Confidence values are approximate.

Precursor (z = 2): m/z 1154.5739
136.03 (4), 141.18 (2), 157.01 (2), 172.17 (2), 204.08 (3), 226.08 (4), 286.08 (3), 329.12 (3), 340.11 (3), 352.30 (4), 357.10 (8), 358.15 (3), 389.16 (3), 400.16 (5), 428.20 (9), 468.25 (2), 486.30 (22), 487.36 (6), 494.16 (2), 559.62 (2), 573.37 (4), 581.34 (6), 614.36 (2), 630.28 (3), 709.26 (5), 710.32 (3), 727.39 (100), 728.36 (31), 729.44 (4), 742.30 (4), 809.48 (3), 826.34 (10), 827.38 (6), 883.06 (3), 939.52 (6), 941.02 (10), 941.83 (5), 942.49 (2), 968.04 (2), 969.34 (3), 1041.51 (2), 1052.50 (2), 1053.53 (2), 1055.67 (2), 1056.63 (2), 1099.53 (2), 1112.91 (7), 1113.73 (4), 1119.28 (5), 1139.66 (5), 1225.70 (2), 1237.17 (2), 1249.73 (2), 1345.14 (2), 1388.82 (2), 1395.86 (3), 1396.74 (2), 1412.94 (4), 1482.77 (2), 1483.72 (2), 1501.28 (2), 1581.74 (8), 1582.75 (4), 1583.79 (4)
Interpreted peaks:
m/z 141.18: a2
m/z 226.08: b3
m/z 329.12: a4
m/z 340.11: b4-NH3
m/z 357.10: b4
m/z 389.16: y4
m/z 400.16: a5
m/z 428.20: b5
m/z 468.25: y5-H2O
m/z 486.30: y5
m/z 487.36: y5 13C
m/z 573.37: y6
m/z 630.28: y7
m/z 727.39: y8
m/z 728.36: y8 13C
m/z 809.48: y9-NH3
m/z 826.34: y9
m/z 827.38: y9 13C
m/z 939.52: y10
m/z 941.02: y18^2+
m/z 1041.51: b10
m/z 1119.28: y22^2+
m/z 1139.66: y12
m/z 1249.73: y13-H2O
m/z 1395.86: y14
m/z 1396.74: y14 13C
m/z 1482.77: b14
m/z 1483.72: b14 13C
m/z 1581.74: b15
m/z 1582.75: b15 13C
Proposed peptides: {"APGMAPQMEQQSLLVPGSPGGQK": 0.99}
Chemical formula: C98H162N28O32S2
Error: -0.8 ppm
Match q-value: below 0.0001
Observed mass: 2307.133 Da
Residues whose order the peaks leave open: P2-G3, P6-E9, S12-L13, G20-K23

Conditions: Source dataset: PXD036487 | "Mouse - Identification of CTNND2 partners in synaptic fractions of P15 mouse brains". Sample organism: Mus musculus. Experimental condition: strain: Swiss; material: brain synaptic membrane fraction; time: postnatal day 15. Digested with trypsin. The instrument was Orbitrap Fusion, and the fragmentation method was HCD. Fragments were measured at unit resolution, so match them within 0.5 m/z.